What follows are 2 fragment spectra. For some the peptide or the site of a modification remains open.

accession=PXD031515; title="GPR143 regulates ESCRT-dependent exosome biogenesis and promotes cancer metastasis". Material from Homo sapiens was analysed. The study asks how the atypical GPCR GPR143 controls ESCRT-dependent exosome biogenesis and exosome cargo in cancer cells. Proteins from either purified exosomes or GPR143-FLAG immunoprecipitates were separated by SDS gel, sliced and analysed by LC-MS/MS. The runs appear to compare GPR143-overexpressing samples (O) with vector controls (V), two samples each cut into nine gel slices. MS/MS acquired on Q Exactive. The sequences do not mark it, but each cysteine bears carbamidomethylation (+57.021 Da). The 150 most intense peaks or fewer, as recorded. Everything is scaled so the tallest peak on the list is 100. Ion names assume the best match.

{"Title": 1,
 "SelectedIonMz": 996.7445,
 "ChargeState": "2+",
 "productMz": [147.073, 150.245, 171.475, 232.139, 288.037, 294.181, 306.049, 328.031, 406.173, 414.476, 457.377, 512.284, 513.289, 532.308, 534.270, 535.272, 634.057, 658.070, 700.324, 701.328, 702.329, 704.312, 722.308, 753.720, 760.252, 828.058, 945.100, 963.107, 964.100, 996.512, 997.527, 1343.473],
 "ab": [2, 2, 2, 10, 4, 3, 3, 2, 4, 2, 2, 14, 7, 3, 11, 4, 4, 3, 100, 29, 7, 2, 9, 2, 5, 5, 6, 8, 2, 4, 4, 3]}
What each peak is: none made
Leading candidate: unassigned
Neutral mass: 1991.474 Da

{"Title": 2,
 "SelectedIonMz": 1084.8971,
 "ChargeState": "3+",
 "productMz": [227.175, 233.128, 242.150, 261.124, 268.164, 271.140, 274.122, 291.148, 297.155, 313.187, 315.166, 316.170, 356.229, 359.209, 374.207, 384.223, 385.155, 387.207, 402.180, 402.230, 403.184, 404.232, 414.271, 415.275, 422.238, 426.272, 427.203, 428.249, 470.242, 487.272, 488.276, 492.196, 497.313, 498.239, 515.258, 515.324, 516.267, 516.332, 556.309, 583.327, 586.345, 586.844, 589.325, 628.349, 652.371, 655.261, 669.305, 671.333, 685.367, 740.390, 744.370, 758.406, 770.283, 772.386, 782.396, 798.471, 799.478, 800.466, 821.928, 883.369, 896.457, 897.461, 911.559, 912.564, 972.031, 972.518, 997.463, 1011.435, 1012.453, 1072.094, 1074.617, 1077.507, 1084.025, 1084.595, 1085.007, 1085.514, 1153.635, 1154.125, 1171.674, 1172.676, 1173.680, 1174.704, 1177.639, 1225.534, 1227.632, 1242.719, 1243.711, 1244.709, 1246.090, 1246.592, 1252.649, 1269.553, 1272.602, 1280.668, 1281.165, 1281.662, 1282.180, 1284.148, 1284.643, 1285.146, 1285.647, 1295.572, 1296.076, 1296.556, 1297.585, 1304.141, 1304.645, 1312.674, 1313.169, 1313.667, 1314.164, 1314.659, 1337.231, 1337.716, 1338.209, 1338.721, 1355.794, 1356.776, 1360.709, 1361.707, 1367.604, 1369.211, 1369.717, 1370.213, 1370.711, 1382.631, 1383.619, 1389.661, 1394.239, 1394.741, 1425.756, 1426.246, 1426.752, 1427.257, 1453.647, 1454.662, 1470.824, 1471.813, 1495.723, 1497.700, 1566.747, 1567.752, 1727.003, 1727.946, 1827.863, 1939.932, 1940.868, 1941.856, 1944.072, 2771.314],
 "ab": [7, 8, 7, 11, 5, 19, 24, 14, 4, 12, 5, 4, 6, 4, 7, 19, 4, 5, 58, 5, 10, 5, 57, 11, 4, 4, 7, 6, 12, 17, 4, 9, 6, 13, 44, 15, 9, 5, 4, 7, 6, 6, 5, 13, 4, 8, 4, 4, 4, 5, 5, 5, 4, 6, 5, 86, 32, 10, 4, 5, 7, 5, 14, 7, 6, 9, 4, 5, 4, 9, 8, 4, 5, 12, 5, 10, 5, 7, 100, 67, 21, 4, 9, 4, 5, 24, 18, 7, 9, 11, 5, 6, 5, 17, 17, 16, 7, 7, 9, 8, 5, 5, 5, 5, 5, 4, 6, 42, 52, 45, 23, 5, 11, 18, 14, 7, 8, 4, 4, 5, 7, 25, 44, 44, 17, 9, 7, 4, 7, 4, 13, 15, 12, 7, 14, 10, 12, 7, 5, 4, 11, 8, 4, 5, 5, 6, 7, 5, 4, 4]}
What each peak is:
414.271 → y4
515.324 → y5 +T
798.471 → y8 +PSV
911.559 → y9 +L
1074.617 → y10 +Y
1171.674 → y11 +P
586.345 → y11++
1242.719 → y12 +A
1355.794 → y13 +L
1470.824 → y14 +D
1727.003 → y16 +QK
972.031 → y18++ +TD
1072.094 → y20++ +SL
1153.635 → y21++ +Y
1284.148 → y23++ +NM(ox)
1312.674 → y24++ +G
1425.756 → y26++ +II
274.122 → b3 +MAA
402.180 → b4 +Q
515.258 → b5 +I
628.349 → b6 +I
685.367 → b7 +G
1227.632 → b22++
1369.211 → b25++ +PSV
497.313 → y5-H2O
1280.668 → y24-CH4SO++
1304.141 → y24-NH3++
385.155 → b4-NH3
498.239 → b5-NH3
782.396 → b8-NH3
487.272 → a5
227.175 → int. II
233.128 → int. PY-CO
242.150 → int. QI
261.124 → int. PY
268.164 → int. PGL
271.140 → int. AAQ
313.187 → int. AQI
374.207 → int. PYL
384.223 → int. AAQI
426.272 → int. AQII
428.249 → int. KDLA
403.184 → b4 M+1
415.275 → y4 M+1
488.276 → a5 M+1
516.267 → b5 M+1
516.332 → y5 M+1
586.844 → y11++ M+1
799.478 → y8 M+1
912.564 → y9 M+1
972.518 → y18++ M+1
1154.125 → y21++ M+1
1172.676 → y11 M+1
1173.680 → y11 M+2
1243.711 → y12 M+1
1244.709 → y12 M+2
1281.165 → y24-CH4SO++ M+1
1281.662 → y24-CH4SO++ M+2
1282.180 → y24-CH4SO++ M+3
1284.643 → y23++ M+1
1285.146 → y23++ M+2
1285.647 → y23++ M+3
1304.645 → y24-NH3++ M+1
1313.169 → y24++ M+1
1313.667 → y24++ M+2
1314.164 → y24++ M+3
1356.776 → y13 M+1
1369.717 → b25++ M+1
1370.213 → b25++ M+2
1370.711 → b25++ M+3
1426.246 → y26++ M+1
1426.752 → y26++ M+2
1427.257 → y26++ M+3
1471.813 → y14 M+1
Leading candidate: MAAQIIGNM(ox)YSLTDQKDLAPYLPSVTPGLK with an M+1 precursor
Probability: 99%
Modified residues: oxidation on M9 | Monoisotopic mass: 3250.6618 Da | Neutral mass: 3251.669 Da (M+1 peak)